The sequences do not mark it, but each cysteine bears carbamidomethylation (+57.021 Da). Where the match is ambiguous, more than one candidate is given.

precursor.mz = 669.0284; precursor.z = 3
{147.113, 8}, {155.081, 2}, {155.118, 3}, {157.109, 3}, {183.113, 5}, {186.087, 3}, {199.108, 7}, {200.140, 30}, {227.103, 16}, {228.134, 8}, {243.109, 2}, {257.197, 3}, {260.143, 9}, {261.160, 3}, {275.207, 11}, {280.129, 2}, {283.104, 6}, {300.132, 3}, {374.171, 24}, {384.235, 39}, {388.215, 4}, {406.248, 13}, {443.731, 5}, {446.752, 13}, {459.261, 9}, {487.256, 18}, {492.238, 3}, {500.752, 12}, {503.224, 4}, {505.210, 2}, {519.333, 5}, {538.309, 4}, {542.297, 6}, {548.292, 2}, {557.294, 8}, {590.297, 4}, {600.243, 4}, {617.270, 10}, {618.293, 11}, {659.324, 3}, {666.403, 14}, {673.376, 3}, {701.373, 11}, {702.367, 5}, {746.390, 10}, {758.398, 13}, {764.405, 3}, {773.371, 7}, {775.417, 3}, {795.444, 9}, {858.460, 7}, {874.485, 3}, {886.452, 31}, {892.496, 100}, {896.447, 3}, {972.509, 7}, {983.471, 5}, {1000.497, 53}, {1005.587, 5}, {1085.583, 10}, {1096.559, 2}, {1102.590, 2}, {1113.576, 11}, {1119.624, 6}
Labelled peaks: 147.113 y1 +K, 275.207 y2 +K, 406.248 y3 +M, 519.333 y4 +I, 666.403 y5 +F, 795.444 y6 +E, 892.496 y7 +P, 446.752 y7^2, 1005.587 y8 +L, 1119.624 y9 +N, 228.134 b2 +NL, 384.235 b3 +R, 538.309 b5 +PG, 701.373 b6 +Y, 758.398 b7 +G, 886.452 b8 +Q, 443.731 b8^2, 1000.497 b9 +N, 500.752 b9^2, 1113.576 b10 +L, 557.294 b10^2, 257.197 y2-H2O, 874.485 y7-H2O, 1102.590 y9-NH3, 983.471 b9-NH3, 492.238 b9-NH3^2, 1096.559 b10-NH3, 548.292 b10-H2O^2, 200.140 a2, 673.376 a6, 858.460 a8, 1085.583 a10, 155.081 PG internal, 186.087 GQ internal, 199.108 PE-CO internal, 227.103 PE internal, 243.109 QN internal, 260.143 MK internal, 261.160 FI internal, 300.132 GQN internal, 374.171 PEF internal, 487.256 LPEF internal, 503.224 PGYGQ internal, 617.270 PGYGQN internal, 618.293 PEFIM internal, 746.390 PEFIMK internal
Hits:
* NLRPGYGQNLPEFIMKK (0.99)
Molecular formula: C91H145N25O24S
Precursor mass error: +0.9 ppm
Intensity explained: 88%
Source protein: Uncharacterized protein (LtaPh_2701800, A0A640KK98)
Species: Leishmania tarentolae
Neutral mass: 2004.063 Da
Stretches of unproven order: N1-L2, P4-G5

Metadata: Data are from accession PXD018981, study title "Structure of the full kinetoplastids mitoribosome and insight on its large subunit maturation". The study's record names Leishmania tarentolae and Trypanosoma cruzi cruzi. Enzyme used for proteolysis: trypsin. The experiment used Q Exactive as its mass spectrometer.